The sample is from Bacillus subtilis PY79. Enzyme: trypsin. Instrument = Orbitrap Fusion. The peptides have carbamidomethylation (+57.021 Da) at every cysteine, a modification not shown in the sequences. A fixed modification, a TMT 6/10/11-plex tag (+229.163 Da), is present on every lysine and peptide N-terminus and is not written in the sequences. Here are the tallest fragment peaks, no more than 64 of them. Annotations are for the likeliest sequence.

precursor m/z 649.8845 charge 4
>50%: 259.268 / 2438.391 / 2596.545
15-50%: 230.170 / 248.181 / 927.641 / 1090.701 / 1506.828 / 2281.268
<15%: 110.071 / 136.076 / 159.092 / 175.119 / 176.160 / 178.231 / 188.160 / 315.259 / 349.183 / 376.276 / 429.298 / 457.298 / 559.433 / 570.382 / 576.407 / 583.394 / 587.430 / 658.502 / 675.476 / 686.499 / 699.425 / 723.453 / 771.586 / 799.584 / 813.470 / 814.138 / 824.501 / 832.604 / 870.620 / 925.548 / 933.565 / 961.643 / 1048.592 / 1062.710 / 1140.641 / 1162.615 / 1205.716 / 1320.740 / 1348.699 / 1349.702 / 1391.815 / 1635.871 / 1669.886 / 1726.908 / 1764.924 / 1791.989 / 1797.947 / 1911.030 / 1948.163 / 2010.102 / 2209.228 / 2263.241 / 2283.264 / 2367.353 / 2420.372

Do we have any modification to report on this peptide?
Negative.

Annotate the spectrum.
y1+ = 376.28; y3+ = 832.60; y4+ = 961.64; y6+ = 1205.72; y7+ = 1320.74; y9+ = 1669.89; y10+ = 1726.91; y11+ = 1797.95; y12+ = 1911.03; y13+ = 2010.10; b1+ = 587.43; b2+ = 686.50; b3+ = 799.58; b4+ = 870.62; b5+ = 927.64; b6+ = 1090.70; b8+ = 1391.82; b9+ = 1506.83; b10+ = 1635.87; b11+ = 1764.92; a1+ = 559.43; a2+ = 658.50; a3+ = 771.59; a6+ = 1062.71; Y immonium = 136.08; W immonium = 159.09; tag ion = 230.17

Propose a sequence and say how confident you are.
KVIAGYWDDEEVKK, probability 98%